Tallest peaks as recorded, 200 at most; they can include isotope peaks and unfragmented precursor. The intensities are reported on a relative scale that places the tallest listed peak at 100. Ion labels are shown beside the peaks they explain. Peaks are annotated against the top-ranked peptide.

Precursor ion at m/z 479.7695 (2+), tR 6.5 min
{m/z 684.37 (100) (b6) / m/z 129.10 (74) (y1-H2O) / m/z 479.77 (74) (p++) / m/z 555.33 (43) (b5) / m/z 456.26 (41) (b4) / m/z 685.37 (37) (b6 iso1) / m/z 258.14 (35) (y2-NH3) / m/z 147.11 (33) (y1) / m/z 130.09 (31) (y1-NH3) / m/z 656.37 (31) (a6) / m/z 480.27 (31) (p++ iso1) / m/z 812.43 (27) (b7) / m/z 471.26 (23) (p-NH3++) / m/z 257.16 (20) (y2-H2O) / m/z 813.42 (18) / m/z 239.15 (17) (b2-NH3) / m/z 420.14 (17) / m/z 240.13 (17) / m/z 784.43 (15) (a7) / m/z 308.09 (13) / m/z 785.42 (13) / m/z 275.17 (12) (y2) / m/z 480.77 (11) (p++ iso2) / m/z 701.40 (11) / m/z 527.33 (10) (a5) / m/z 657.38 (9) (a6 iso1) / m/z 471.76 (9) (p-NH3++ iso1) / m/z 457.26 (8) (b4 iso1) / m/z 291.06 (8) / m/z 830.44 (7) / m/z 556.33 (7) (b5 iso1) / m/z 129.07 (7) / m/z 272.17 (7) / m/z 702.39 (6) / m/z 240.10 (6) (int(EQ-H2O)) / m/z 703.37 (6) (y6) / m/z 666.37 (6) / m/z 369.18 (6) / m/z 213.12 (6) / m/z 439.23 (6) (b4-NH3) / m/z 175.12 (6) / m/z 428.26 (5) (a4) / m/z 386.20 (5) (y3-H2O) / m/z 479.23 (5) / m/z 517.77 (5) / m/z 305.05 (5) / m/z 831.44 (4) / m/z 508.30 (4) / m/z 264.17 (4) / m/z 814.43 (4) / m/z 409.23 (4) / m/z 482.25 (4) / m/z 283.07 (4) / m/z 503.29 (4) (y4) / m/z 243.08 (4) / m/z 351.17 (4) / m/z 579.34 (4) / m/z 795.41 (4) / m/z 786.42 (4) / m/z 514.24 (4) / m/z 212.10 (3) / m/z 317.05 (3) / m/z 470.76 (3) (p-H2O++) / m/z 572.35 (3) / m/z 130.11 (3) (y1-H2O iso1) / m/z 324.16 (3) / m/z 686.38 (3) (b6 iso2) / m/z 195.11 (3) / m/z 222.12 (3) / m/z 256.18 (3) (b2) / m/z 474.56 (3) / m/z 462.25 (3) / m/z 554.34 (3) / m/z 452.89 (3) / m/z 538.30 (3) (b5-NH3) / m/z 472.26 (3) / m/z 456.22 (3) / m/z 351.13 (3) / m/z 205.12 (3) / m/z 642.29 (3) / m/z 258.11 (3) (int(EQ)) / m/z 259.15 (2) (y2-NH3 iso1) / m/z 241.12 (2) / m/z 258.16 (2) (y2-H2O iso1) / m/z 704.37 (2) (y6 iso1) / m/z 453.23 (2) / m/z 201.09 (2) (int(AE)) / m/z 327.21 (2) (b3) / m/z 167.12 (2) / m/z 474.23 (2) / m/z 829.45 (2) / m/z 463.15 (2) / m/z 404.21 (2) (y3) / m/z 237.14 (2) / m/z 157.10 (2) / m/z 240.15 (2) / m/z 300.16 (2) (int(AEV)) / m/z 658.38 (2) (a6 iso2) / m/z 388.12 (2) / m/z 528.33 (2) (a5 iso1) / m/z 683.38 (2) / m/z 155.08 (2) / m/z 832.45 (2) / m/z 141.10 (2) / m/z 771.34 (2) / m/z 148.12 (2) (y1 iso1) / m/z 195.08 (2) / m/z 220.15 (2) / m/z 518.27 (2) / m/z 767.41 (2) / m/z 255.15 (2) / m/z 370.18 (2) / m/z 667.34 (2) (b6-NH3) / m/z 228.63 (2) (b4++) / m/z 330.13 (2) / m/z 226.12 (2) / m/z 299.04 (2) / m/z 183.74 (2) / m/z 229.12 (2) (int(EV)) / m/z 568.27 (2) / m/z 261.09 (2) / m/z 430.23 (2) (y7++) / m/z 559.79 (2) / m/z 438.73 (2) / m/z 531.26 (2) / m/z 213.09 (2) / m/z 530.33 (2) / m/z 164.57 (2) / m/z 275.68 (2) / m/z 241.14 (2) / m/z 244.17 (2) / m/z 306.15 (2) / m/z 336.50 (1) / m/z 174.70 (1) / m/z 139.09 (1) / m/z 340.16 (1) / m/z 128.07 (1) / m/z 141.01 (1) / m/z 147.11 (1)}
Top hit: VRAEVEQK
Conf.: confident
Modifications: none
Molecular formula: C40H71N13O14
Error: +0.1 ppm
Protein: Cell division cycle and apoptosis regulator protein 1 (CCAR1, Q8IX12)
Protein positions: 1047-1054
Taxon: Homo sapiens
Measured neutral mass: 957.524 Da
Residues whose order the peaks leave open: none

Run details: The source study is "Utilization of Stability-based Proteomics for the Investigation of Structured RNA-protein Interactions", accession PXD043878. Material from Homo sapiens was analysed. Recorded for this sample: strain: LNCaP; material: nuclear lysate. Digestion protease: trypsin. Instrument and fragmentation method: Orbitrap Exploris 480, HCD.